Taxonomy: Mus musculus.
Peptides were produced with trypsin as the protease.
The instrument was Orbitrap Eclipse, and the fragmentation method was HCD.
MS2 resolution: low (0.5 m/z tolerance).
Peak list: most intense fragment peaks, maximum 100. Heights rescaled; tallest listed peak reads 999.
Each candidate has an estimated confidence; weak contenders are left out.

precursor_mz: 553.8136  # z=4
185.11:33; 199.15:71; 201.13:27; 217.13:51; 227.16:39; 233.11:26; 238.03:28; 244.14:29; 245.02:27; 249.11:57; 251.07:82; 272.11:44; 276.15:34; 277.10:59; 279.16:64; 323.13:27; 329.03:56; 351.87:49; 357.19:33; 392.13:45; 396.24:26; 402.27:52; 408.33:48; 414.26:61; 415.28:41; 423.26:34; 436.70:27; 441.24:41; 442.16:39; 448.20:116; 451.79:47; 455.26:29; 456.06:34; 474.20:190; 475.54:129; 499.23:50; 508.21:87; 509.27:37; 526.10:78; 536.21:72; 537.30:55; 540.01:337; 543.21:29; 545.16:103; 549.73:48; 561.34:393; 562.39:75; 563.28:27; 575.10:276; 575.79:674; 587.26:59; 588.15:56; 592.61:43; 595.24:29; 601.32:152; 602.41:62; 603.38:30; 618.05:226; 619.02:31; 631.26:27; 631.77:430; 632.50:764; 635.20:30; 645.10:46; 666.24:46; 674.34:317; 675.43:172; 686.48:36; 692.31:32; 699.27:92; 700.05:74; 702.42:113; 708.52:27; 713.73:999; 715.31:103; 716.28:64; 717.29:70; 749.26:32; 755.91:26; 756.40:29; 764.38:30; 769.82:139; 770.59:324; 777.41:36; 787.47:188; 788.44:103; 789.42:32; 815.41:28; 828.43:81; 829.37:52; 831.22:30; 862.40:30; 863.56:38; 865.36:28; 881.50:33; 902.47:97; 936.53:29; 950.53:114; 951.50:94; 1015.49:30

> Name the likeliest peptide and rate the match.
RREPIPSLEAIYLLSPTEK
Chance of being right: 99%

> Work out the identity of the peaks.
713.73: b12^2 | 632.50: y11^2 | 575.79: b10^2 | 631.77: b11^2 | 561.34: y5 | 540.01: b9^2 | 674.34: y6 | 474.20: y4 | 787.47: y7 | 675.43: y6 iso1 | 769.82: b13^2 | 950.53: y8 | 788.44: y7 iso1 | 828.43: y15-18^2 | 562.39: y5 iso1 | 414.26: a3 | 276.15: y2

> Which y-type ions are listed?
y2, y4, y5, y6, y7, y8 and y11.

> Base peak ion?
The annotation at m/z 713.73 is b12^2, which stands for the first 12 residues (RREPIPSLEAIY), charge 2+.